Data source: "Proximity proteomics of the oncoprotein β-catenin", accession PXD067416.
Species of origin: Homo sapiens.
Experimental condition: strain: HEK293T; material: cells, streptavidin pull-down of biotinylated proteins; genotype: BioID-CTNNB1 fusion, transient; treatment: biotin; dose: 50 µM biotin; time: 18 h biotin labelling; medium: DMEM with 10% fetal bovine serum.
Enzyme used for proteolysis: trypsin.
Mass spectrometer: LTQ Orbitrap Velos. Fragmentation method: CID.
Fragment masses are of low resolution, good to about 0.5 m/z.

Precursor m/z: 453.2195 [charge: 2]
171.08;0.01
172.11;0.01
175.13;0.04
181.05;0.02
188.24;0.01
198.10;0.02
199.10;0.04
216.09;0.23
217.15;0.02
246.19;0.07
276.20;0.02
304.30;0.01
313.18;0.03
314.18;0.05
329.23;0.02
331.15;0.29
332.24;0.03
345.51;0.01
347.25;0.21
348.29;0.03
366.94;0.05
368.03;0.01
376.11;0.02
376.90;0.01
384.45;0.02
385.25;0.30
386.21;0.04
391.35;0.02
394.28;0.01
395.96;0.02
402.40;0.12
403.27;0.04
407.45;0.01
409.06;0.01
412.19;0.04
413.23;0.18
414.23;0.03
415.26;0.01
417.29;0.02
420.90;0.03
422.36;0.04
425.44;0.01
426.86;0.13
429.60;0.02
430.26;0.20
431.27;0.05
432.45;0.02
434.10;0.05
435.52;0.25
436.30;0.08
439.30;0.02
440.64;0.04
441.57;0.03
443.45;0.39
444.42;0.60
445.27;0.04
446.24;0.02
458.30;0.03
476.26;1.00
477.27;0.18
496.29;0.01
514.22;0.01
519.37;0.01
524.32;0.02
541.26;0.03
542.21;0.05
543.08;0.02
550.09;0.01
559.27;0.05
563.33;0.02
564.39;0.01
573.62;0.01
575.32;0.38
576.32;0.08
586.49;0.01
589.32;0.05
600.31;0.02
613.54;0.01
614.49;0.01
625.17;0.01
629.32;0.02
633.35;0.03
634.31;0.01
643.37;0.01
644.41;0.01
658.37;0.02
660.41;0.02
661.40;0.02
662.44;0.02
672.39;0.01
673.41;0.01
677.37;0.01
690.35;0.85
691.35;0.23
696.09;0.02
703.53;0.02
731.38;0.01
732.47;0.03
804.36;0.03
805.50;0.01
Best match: TNDVETAR
Assignment confidence: 99%
Mass error: -0.6 ppm; Intensity explained: 66%; Protein: Catenin beta-1 (CTNNB1, P35222); Organism: Homo sapiens; Termini: one end was not made by the enzyme; Residues the ladder does not order: none
Fragment matches:
175.13 y1
198.10 b2-H2O
199.10 b2-NH3
216.09 b2
246.19 y2
313.18 b3-H2O
314.18 b3-NH3
331.15 b3
347.25 y3
412.19 b4-H2O
413.23 b4-NH3
414.23 b4-NH3 M+1
430.26 b4
431.27 b4 M+1
444.42 prec-H2O++
458.30 y4-H2O
476.26 y4
477.27 y4 M+1
541.26 b5-H2O
542.21 b5-NH3
543.08 b5-NH3 M+1
559.27 b5
575.32 y5
576.32 y5 M+1
690.35 y6
691.35 y6 M+1
804.36 y7
805.50 y7 M+1